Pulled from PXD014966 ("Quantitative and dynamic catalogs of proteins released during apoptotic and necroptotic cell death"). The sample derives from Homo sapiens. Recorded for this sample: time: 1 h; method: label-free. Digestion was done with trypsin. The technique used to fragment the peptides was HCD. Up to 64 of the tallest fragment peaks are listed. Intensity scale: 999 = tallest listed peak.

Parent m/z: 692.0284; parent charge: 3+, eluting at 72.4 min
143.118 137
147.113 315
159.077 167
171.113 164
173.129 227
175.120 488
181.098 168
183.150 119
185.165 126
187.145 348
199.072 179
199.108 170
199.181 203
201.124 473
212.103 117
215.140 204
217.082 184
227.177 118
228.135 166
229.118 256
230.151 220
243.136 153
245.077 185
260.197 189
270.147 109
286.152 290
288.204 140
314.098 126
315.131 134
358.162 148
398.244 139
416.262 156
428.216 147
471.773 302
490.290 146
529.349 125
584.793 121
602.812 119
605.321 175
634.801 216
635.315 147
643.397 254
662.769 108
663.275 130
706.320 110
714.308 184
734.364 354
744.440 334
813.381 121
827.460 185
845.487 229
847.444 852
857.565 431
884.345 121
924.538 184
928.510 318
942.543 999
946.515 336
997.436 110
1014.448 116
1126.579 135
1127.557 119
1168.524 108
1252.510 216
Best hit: ASSSILIDESEPTTNIQIR
Confidence: 99%
PTMs: none
Molecular formula: C87H148N24O34
Calculated monoisotopic mass: 2073.0590 Da
Cleavages seen: 9 of 18
Ion assignments:
- 175.120: y1
- 288.204: y2
- 416.262: y3
- 529.349: y4
- 643.397: y5
- 744.440: y6
- 845.487: y7
- 942.543: y8
- 471.773: y8^2+
- 159.077: b2
- 924.538: y8-H2O
- 315.131: b4-H2O
- 428.216: b5-H2O
- 358.162: int IDE
Apparently also in the isolation window: VENQENVSNLVIEDTELK/3 at m/z 691.68, with y1 147.113, b2 229.118, y2 260.197, y4 490.290, y5 605.321, b6 714.308, y6 734.364, b7 813.381, y7 847.444, y8 946.515, b9 1014.448